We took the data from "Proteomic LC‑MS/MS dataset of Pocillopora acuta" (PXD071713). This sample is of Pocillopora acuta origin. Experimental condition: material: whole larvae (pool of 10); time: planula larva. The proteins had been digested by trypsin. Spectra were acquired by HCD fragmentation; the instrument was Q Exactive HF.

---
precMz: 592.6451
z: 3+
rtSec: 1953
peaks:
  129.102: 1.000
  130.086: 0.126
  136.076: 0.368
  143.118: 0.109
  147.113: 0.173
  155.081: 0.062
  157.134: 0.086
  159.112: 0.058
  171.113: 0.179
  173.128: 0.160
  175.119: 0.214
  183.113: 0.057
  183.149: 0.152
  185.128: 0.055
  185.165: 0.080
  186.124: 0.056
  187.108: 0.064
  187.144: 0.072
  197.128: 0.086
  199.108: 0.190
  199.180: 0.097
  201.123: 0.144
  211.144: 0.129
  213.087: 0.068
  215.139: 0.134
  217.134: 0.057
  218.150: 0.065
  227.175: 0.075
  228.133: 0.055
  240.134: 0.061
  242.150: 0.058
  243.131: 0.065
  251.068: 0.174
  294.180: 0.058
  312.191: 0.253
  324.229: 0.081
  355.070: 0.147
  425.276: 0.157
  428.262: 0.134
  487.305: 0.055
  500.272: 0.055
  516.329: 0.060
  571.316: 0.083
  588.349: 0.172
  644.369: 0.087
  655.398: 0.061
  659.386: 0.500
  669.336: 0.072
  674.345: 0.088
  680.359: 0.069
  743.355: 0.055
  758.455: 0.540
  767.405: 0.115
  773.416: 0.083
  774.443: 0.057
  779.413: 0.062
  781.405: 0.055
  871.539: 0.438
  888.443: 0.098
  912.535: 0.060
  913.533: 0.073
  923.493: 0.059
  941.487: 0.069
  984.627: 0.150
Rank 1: [Acetyl]-SLKEIM[Oxidation]KDVNDNLAK
Est. probability: 90%
Chemical formula: C75H130N20O27S
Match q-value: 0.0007
Protein match: EF-hand domain-containing protein (pdam_00002938, A0A3M6U901)
Order not fixed by the main ion series: S1-L2, K3-E4, I5-K7, N10-L13
Ions assigned:
y1 147.113
y2 218.150
y6 674.345
y7 773.416
y8 888.443
y13^2+ 767.405
b2 243.131
b4 500.272
y1-H2O 129.102
y1-NH3 130.086
y2-NH3 201.123
a2 215.139
precursor-CH4SO^3+ 571.316